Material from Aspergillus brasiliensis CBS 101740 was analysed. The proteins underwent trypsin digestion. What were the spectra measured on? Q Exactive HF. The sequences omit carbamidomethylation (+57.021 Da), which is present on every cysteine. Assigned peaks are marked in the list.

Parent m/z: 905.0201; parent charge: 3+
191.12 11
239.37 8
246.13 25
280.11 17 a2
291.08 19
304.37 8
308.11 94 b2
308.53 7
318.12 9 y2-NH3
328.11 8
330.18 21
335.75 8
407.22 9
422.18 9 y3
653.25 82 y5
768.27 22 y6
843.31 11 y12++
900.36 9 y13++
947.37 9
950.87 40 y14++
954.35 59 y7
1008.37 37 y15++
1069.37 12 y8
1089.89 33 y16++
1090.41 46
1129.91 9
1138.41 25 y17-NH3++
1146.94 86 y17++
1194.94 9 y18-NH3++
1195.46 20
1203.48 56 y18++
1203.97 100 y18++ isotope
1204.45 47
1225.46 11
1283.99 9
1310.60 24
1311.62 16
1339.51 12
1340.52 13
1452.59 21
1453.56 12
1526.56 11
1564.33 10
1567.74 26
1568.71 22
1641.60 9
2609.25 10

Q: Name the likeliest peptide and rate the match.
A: FCINYDTNCRNWDWDACSCR
Estimated confidence: 0.99

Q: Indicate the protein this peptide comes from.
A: Uncharacterized protein (ASPBRDRAFT_78115, A0A1L9U876), residues 230 to 249.

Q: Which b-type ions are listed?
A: b2.